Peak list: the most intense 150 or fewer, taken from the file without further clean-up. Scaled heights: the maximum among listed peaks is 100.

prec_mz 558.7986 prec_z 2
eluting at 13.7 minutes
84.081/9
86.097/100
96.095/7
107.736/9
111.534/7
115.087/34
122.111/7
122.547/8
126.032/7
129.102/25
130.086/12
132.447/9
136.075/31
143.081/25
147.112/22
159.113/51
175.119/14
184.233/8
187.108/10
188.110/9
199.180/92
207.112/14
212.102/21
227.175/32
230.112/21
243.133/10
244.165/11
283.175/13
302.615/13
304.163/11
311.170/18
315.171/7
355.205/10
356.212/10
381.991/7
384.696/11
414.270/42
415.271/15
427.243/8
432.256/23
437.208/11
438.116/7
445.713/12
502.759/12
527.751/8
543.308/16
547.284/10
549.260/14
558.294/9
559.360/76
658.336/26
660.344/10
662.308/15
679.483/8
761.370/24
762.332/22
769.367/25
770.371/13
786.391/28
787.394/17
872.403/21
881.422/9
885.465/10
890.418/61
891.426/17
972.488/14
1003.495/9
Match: LLEVDEGVSR
Confidence: 99%
Next best: none in contention
Mass error: +0.4 ppm | Share of listed intensity explained: 33% | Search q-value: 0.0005 | Species: Aspergillus brasiliensis
Marked peaks: 86.097 = imm. L/I; 175.119 = y1; 199.180 = a2; 227.175 = b2; 356.212 = b3; 437.208 = y8-NH3++; 445.713 = y8++; 547.284 = y5; 662.308 = y6; 761.370 = y7; 872.403 = y8-H2O; 890.418 = y8; 891.426 = y8 M+1; 1003.495 = y9

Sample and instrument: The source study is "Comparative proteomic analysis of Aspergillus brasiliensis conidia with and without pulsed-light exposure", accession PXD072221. The sample under study is from Aspergillus brasiliensis CBS 101740. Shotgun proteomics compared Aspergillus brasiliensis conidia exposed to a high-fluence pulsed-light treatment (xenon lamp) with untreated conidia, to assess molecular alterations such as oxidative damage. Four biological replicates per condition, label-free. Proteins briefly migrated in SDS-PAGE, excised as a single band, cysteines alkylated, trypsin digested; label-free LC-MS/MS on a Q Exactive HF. Sample conditions: strain: CBS 101740; material: conidia; treatment: pulsed light; dose: 1.24 J/cm2. Digestion was done with trypsin. Acquired on Q Exactive HF.